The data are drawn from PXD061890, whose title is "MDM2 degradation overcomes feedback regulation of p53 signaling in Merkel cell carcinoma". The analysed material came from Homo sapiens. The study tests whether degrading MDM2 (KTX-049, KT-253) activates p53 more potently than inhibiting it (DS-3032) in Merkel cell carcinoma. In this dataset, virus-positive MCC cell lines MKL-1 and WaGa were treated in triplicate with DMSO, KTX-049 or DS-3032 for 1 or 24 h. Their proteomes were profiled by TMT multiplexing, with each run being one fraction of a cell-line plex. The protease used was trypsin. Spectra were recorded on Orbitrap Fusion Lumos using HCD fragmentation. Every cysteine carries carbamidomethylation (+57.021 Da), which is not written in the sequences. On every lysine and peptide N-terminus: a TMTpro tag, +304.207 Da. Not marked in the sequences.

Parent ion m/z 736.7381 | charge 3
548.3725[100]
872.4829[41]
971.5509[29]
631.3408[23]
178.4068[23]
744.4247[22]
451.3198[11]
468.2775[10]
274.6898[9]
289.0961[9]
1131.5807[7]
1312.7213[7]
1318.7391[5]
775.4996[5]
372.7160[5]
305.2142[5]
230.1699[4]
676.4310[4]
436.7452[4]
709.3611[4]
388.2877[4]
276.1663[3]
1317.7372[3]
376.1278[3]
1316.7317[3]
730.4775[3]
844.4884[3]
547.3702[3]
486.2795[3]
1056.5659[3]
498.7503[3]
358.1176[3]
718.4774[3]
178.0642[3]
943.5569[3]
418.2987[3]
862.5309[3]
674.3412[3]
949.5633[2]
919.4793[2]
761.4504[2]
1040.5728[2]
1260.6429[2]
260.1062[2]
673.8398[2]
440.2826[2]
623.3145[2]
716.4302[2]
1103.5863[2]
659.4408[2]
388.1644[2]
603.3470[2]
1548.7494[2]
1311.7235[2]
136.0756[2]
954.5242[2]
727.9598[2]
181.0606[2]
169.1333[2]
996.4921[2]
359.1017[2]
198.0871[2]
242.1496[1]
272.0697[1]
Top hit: YYLQVCQSSGGIPK, probability 99%
Modified residues: only the fixed ones | Formula: C87[13C]14H160N20[15N]4O28S | Error: +0.9 ppm | Cleavages seen: 12 of 13 | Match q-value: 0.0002 | Precursor neutral mass: 2207.192 Da
Annotated peaks:
136.0756	imm Y
242.1496	internal LQ
260.1062	internal VC
274.6898	y2++
289.0961	internal CQ
305.2142	intact tag
358.1176	internal CQS-H2O
376.1278	internal CQS
388.1644	internal QVC
440.2826	a1+
451.3198	y1+
468.2775	b1+
548.3725	y2+
603.3470	a2+
631.3408	b2+
716.4302	a3+
718.4774	y4+
744.4247	b3+
775.4996	y5+
844.4884	a4+
862.5309	y6+
872.4829	b4+
943.5569	a5+
949.5633	y7+
954.5242	b5-NH3+
971.5509	b5+
1103.5863	a6+
1131.5807	b6+